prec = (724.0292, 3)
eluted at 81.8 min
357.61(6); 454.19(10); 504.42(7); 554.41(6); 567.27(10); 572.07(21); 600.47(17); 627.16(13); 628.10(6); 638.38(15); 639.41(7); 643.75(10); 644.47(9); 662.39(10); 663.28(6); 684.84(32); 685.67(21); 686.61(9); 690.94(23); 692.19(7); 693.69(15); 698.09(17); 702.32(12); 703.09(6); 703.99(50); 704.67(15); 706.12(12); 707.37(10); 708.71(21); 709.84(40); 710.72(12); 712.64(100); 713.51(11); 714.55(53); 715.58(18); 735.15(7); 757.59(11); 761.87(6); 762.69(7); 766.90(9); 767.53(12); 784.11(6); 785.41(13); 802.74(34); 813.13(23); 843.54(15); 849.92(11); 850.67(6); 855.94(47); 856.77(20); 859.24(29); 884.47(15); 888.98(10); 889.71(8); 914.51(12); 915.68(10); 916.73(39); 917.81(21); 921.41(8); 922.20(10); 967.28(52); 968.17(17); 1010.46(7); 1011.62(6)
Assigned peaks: [(454.19, "b4"), (504.42, "y4"), (554.41, "b11-H2O^2"), (567.27, "b5"), (572.07, "y10^2"), (600.47, "y11^2 or y5-NH3"), (638.38, "b6"), (639.41, "b6+i"), (643.75, "y12^2"), (693.69, "y13^2"), (714.55, "y6"), (715.58, "y6+i"), (766.90, "y14^2"), (785.41, "b7"), (802.74, "y15^2"), (843.54, "y7"), (859.24, "y16^2"), (884.47, "b8"), (914.51, "y8"), (916.73, "y17^2"), (967.28, "y18^2"), (1010.46, "b10-H2O"), (1011.62, "b10-H2O+i")]
Ranking:
- (carb)-GHTDIAFVSGPMAEPINRSK (75%)
- another sequence or form (25%)
Precursor neutral mass: 2169.066 Da

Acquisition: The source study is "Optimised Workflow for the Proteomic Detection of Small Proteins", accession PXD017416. Material from Bacillus subtilis subsp. subtilis str. 168 was analysed. Peptides were generated by digestion with trypsin. MS2 fragmentation method: CID. MS2 resolution: low (0.5 m/z tolerance).